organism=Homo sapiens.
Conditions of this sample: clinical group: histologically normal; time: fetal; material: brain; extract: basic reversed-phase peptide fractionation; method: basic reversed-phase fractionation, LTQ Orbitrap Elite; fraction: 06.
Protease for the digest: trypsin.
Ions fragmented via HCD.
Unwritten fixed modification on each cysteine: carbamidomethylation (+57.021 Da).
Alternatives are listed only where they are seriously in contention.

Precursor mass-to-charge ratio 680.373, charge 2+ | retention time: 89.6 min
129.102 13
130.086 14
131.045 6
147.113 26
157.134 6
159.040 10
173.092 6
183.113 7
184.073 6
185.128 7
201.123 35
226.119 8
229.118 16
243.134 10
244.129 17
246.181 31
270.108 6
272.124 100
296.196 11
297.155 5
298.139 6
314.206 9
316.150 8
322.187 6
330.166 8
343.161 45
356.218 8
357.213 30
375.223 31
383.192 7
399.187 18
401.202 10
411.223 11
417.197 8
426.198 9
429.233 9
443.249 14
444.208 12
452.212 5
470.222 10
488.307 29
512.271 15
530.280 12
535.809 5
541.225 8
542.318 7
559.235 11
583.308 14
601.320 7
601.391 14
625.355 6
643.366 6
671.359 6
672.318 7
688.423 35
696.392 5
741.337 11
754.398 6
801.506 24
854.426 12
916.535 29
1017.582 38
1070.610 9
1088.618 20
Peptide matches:
#1 [+43.0058]-DLATDLSLIEVK, 99%
Mods: carbamylation on the N-terminus | Molecular formula: C59H102N14O22 | Monoisotopic mass: 1358.7293 Da | Matched intensity: 83% | Cleavages seen: 11 of 11 | Organism: Homo sapiens
Fragment assignments:
272.12	b2
343.16	b3
1017.58	y9
201.12	internal LS
688.42	y6
246.18	y2
375.22	y3
357.21	y3-H2O
488.31	y4
916.54	y8
147.11	y1
801.51	y7
1088.62	y10
244.13	a2
229.12	internal DL
601.39	y5
443.25	internal SLIE
130.09	y1-NH3
129.10	y1-H2O
854.43	b8-H2O
444.21	b4
559.24	b5
741.34	b7-H2O
296.20	internal LSL-H2O
159.04	b1
243.13	internal IE
401.20	internal LATD
426.20	b4-H2O
314.21	internal LSL
1070.61	y10-H2O
429.23	internal DLSL
356.22	internal LIE
417.20	internal TDLS
316.15	internal DLS
330.17	internal TDL
541.23	b5-H2O
672.32	b6
183.11	internal LS-H2O
185.13	internal LA
173.09	internal AT
298.14	internal DLS-H2O
671.36	prec-H2O²⁺
157.13	internal LA-CO
131.05	a1
535.81	y10-H2O²⁺